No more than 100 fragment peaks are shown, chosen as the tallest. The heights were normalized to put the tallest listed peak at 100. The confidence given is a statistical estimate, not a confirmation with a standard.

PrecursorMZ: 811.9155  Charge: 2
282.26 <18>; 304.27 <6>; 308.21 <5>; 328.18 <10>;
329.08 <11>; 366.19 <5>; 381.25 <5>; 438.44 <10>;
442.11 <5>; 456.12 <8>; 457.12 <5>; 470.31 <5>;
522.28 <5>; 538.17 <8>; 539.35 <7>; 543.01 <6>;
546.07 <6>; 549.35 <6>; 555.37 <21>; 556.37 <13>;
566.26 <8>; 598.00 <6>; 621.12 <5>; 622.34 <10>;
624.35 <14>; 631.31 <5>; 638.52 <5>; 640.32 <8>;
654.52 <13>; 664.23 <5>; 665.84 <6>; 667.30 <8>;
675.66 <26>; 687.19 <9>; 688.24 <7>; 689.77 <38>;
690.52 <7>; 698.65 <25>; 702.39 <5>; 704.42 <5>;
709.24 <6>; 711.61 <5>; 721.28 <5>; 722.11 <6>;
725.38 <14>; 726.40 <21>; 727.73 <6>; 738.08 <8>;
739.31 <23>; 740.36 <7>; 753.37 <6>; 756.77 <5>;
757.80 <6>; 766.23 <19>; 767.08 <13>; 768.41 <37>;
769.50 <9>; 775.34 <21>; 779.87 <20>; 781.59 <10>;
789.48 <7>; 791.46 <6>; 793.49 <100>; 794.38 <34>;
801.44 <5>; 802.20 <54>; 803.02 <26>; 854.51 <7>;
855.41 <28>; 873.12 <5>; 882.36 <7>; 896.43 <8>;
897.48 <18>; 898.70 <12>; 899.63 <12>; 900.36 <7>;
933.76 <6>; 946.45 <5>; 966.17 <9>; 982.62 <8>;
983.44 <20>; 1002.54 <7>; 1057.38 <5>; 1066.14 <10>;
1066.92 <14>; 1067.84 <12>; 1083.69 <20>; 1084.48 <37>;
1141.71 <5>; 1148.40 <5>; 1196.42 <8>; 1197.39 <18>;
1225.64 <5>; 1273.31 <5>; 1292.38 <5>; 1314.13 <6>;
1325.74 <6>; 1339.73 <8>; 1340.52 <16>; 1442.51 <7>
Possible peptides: {"LLAQLTQEC(cam)QEQR(+6)": "confident"}
Molecular formula: C60[13C]6H113N21O24S | Precursor mass error: -1.5 ppm | Explained intensity: 22% | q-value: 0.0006 | Protein match: 1-phosphatidylinositol 4,5-bisphosphate phosphodiesterase beta-3 (Plcb3, P51432) | Organism: Mus musculus | Measured neutral mass: 1621.816 Da | Residues whose order the peaks leave open: L1-A3, Q4-L5, Q10-R13
Peak annotations:
522.28 b5-NH3
539.35 b5
549.35 y4-NH3
566.26 y4
622.34 b6-H2O
640.32 b6
689.77 y11-H2O++
709.24 y5-NH3
726.40 y5
768.41 b7
769.50 b7 isotope
855.41 y6
897.48 b8
983.44 y7
1084.48 y8
1325.74 y10

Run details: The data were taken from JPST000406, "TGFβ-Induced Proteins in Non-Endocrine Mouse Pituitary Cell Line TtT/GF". Species sampled: Mus musculus. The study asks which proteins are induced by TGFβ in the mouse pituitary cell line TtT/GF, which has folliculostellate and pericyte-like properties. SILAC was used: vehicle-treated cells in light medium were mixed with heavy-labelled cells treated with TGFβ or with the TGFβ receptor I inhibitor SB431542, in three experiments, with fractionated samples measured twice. Sample details: strain: TtT/GF; material: cultured cells; silac mix: vehicle (light) and TGFβ (heavy); fraction: fraction 4. Protease used: trypsin. Instrument for these spectra: LTQ Orbitrap. MS2 resolution: low (0.5 m/z tolerance).